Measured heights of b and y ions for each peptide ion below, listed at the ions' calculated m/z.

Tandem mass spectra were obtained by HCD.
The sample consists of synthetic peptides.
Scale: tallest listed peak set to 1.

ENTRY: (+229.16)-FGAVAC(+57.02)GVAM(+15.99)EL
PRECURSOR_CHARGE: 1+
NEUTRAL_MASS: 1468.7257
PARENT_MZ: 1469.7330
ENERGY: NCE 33
# MZ	Abund	Ion
377.239	0.21	b1
408.180	0.05	y3
434.260	0.17	b2
505.297	0.88	b3
604.366	1.00	b4
675.403	0.64	b5
835.433	0.46	b6
892.455	0.72	b7
991.523	0.76	b8
1062.560	0.58	b9
1209.596	0.07	b10
1338.638	0.07	b11

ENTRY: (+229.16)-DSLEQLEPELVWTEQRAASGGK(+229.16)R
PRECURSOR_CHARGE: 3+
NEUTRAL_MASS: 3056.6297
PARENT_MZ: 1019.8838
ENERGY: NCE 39
# MZ	Abund	Ion
175.119	0.49	y1
345.197	0.86	b1
432.229	0.54	b2
545.313	0.43	b3
580.346	0.43	y9++
674.356	0.71	b4
733.452	0.10	y5
788.431	0.08	y12++
802.414	0.86	b5
804.489	0.11	y6
837.966	0.06	y13++
875.526	0.25	y7
894.508	0.36	y14++
915.498	0.36	b6
1007.555	1.00	y16++
1044.541	0.83	b7
1072.077	0.13	y17++
1128.619	0.21	y18++
1192.648	0.17	y19++
1257.169	0.16	y20++
1270.636	0.14	b9
1313.711	0.08	y21++
1357.227	0.29	y22++
1442.266	0.14	b22++

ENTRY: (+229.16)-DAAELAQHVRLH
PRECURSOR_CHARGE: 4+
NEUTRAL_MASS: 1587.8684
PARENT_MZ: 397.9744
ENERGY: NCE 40
# MZ	Abund	Ion
156.077	0.44	y1
262.669	0.10	y4++
269.161	0.04	y2
331.198	0.19	y5++
345.197	0.86	b1
395.228	0.01	y6++
416.234	1.00	b2
425.262	0.14	y3
430.746	0.08	y7++
487.271	0.50	b3
524.330	0.35	y4
533.280	0.02	b8++
616.314	0.21	b4
661.389	0.27	y5
789.448	0.05	y6
860.485	0.05	y7

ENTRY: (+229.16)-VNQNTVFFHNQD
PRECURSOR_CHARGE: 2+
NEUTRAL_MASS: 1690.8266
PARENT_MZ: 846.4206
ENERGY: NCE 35
# MZ	Abund	Ion
329.239	0.26	b1
376.146	0.14	y3
513.205	0.35	y4
571.340	0.15	b3
658.851	0.16	b9++
660.274	0.10	y5
685.383	0.31	b4
715.873	0.21	b10++
779.902	0.13	b11++
786.431	0.72	b5
885.499	1.00	b6
1032.568	0.98	b7
1179.636	0.58	b8

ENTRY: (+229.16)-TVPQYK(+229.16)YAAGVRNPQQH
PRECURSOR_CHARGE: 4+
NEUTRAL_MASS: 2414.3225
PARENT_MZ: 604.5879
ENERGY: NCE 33
# MZ	Abund	Ion
156.077	1.00	y1
284.135	0.04	y2
331.218	0.10	b1
430.286	0.31	b2
468.244	0.01	y8++
509.247	0.05	y4
588.363	0.31	b6++
598.354	0.13	b12+++
623.290	0.01	y5
636.368	0.18	b13+++
655.398	0.10	b4
662.688	0.05	y15+++
668.719	0.05	b14+++
669.895	0.11	b7++
705.413	0.09	b8++
711.405	0.57	b15+++
740.932	0.04	b9++
754.092	0.74	b16+++
769.443	0.05	b10++
779.391	0.02	y6
799.442	0.02	y12++
818.461	0.02	b5
818.977	0.02	b11++
935.481	0.02	y8
993.529	0.02	y15++
1006.518	0.03	y9
1066.604	0.03	b15++
1077.555	0.01	y10
1240.618	0.01	y11

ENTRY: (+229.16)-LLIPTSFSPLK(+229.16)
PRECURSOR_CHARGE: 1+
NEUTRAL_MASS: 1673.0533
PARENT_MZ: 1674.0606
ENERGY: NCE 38
# MZ	Abund	Ion
343.254	0.53	b1
376.276	0.25	y1
456.338	1.00	b2
489.360	0.04	y2
569.422	0.60	b3
586.413	0.41	y3
673.445	0.18	y4
767.523	0.04	b5
820.513	0.05	y5
854.555	0.06	b6
907.545	0.06	y6
1088.655	0.03	b8
1105.646	0.19	y8
1218.729	0.02	y9

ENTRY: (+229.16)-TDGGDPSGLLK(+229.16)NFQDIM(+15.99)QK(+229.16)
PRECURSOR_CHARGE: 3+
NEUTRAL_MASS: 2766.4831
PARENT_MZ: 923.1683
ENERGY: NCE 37
# MZ	Abund	Ion
331.218	0.13	b1
376.276	0.27	y1
446.245	0.36	b2
503.266	0.06	b3
504.334	0.13	y2
560.288	0.08	b4
651.370	0.02	y3
675.315	1.00	b5
750.427	0.05	b11++
764.454	0.02	y4
772.367	0.02	b6
807.449	0.05	b12++
859.399	0.05	b7
880.983	0.02	b13++
916.421	0.12	b8
926.542	0.02	y11++
945.012	0.02	b14++
1002.526	0.12	b15++
1029.505	0.14	b9
1142.589	0.07	b10